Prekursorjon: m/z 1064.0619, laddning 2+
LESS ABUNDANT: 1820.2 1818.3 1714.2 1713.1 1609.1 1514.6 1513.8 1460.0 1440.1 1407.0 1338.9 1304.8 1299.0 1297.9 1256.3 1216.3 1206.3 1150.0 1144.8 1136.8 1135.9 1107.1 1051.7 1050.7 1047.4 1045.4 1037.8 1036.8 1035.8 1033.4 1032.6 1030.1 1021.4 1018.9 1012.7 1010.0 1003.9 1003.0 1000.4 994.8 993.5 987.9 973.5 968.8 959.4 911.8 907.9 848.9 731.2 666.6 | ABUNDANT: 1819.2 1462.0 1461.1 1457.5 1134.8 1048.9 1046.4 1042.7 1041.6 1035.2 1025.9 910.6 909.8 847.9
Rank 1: LPVPIFYYVQEDLLFDR, probable, 90%
Modified residues: none
Calculated mass: 2126.1088 Da
Explained intensity: 25%
Bond coverage: 7 of 16
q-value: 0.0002
Protein's organism: Selaginella moellendorffii
Order not shown by the fragments: L1-P2, P4-F6, E11-R17
Matched peaks:
731.2	y11++
907.9	y7+
909.8	y14++
959.4	y15++
1035.8	y8+
1134.8	y9+
1135.9	y9+ 13C
1297.9	y10+
1299.0	y10+ 13C
1461.1	y11+
1462.0	y11+ 13C
1818.3	y14+

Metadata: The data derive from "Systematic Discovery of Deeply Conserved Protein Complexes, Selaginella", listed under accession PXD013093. The sample was taken from Selaginella moellendorffii. The proteins were cleaved with trypsin. Which instrument? Orbitrap Fusion Lumos. MS2 resolution: low (0.5 m/z tolerance).